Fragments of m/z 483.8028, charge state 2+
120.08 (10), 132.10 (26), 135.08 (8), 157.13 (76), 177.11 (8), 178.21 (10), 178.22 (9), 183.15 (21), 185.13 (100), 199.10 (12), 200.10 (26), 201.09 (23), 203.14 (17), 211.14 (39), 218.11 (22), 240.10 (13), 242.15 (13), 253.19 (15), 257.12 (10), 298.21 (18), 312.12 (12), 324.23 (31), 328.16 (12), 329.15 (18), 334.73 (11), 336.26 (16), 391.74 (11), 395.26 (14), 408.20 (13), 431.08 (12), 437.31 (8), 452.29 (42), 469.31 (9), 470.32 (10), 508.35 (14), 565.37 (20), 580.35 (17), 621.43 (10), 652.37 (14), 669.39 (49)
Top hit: ALLPLLQQA
P(correct): 99%
PTMs: none
Monoisotopic mass: 965.5910 Da
Precursor error: +0.1 ppm
Matched intensity: 70%
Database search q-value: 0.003
From protein: Retinol dehydrogenase 5 (RDH5, Q92781)
Residues: 146-154
Protein's organism: Homo sapiens
Neutral mass: 965.591 Da
Ion assignments:
* 185.13 = b2
* 157.13 = a2
* 669.39 = y6
* 452.29 = PLLQ internal
* 211.14 = LP internal
* 324.23 = LLP internal
* 200.10 = y2-H2O
* 201.09 = y2-NH3
* 218.11 = y2
* 183.15 = LP-CO internal
* 298.21 = b3
* 329.15 = y3-NH3
* 580.35 = PLLQQ internal
* 508.35 = b5
* 652.37 = y6-NH3
* 395.26 = b4
* 242.15 = LQ internal
* 328.16 = y3-H2O
* 621.43 = b6
* 257.12 = QQ internal
* 437.31 = LLPL internal

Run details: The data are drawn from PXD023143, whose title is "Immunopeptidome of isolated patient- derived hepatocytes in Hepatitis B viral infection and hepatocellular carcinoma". Organism of origin: Homo sapiens. Experimental condition: extract: HLA-I bound peptides (immunoprecipitation). Measurement was carried out with no protease digestion. Fragment spectra were generated by HCD and measured on Orbitrap Fusion Lumos.